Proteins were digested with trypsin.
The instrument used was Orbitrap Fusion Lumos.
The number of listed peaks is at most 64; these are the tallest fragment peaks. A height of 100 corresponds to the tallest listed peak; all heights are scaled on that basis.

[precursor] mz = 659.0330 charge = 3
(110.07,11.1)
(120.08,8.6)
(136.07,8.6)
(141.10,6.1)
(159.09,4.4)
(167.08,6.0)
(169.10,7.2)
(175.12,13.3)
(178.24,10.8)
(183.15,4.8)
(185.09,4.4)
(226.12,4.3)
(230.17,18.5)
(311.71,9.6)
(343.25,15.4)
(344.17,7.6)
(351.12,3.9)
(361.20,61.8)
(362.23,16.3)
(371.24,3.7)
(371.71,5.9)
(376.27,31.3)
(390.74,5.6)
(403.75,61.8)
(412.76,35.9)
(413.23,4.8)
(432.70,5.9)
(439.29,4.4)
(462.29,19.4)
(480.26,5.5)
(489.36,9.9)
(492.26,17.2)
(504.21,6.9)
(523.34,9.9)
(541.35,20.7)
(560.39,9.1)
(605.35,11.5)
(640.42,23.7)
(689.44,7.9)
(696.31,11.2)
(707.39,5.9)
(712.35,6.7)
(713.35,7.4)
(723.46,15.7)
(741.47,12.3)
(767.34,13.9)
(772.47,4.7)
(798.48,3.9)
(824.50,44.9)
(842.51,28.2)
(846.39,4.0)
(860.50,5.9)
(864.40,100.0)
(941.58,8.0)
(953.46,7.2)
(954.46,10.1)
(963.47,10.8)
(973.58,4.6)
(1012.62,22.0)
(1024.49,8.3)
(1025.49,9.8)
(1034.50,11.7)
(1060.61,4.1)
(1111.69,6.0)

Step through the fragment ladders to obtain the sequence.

The precursor appears at m/z 659.0330 with charge 3+; its neutral mass is 1974.077 Da.

y series, C-terminal end first, starting from the mass of water plus a proton (19.018):
y1 175.12: +156.10 = R
y2 361.20: +186.08 = W
y 696.31: +335.11 = a gap, not read here
y 767.34: +71.03 = A
y 864.40: +97.06 = P
y 963.47: +99.07 = V
y 1034.50: +71.03 = A
Step from the last y ion to MH+: 940.58 = a gap, not read here

Reading from the N-terminal end, the b series starts at a proton (1.007):
b1 343.25: +342.24 = L/I with the terminal +229.16
b3 541.35: +198.10 = tentatively P + T, order unknown
b4 640.42: +99.07 = V
b5 741.47: +101.05 = T
b6 842.51: +101.04 = T
b7 941.58: +99.07 = V
b8 1012.62: +71.04 = A
b9 1111.69: +99.07 = V

Reading, N- to C-terminus: [TMT6plex]-L<198.10>VTTVAVPA<335.11>WR (unresolved stretches are given as masses). I and L are not distinguished.

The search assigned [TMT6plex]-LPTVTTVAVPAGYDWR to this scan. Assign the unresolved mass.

198.10 = PT (calculated 198.100)
335.11 = GYD (calculated 335.112)
Whole peptide: calculated 1974.078 Da, measured 1974.077.

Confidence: very high
Assigned peaks:
- 136.07: Imm-Y
- 141.10: internal PA-28
- 159.09: Imm-W
- 169.10: internal PA
- 175.12: y(1)
- 226.12: internal PAG
- 230.17: cleaved tag
- 343.25: b(1)
- 344.17: y(2)-17
- 361.20: y(2)
- 432.70: y(7)^2
- 504.21: internal PAGYD
- 523.34: b(3)-18
- 541.35: b(3)
- 640.42: b(4)
- 696.31: y(5)
- 723.46: b(5)-18
- 741.47: b(5)
- 767.34: y(6)
- 824.50: b(6)-18
- 842.51: b(6)
- 846.39: y(7)-18
- 864.40: y(7)
- 941.58: b(7)
- 963.47: y(8)
- 1012.62: b(8)
- 1034.50: y(9)
- 1111.69: b(9)